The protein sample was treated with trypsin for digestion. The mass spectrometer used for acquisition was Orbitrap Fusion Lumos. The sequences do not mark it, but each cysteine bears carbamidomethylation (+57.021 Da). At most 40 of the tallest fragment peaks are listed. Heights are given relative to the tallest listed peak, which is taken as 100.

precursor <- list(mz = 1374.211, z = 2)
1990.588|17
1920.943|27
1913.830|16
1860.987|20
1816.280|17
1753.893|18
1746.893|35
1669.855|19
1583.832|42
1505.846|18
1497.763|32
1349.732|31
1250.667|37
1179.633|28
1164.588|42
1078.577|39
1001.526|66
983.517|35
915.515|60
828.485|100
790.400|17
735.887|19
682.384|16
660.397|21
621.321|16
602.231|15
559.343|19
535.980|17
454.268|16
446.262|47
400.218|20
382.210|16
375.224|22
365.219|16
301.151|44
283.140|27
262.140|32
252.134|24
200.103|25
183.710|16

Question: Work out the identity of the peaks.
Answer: 200.103 [b2], 262.140 [y2], 283.140 [b3-H2O], 301.151 [b3], 375.224 [y3], 382.210 [b4-H2O], 400.218 [b4], 446.262 [y4], 454.268 [int. PATLA], 559.343 [y5], 660.397 [y6], 828.485 [y8], 915.515 [y9], 983.517 [b10-H2O], 1001.526 [b10], 1078.577 [y10], 1164.588 [b11], 1179.633 [y11], 1250.667 [y12], 1349.732 [y13], 1497.763 [b14], 1583.832 [y15], 1669.855 [b16], 1746.893 [y16]

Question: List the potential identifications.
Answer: AQTVSSADKLYSFVATYSPATLALDK (secure, 99%)

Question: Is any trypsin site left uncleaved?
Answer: 1, located after K9.

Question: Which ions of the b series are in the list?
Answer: b2, b3, b4, b10, b11, b14 and b16.

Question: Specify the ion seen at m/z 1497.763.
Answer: The identity of the m/z 1497.763 peak is b14: the first 14 residues (AQTVSSADKLYSFV), charge 1+.

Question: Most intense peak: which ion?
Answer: m/z 828.485 corresponds to y8, i.e. the last 8 residues (PATLALDK), charge 1+.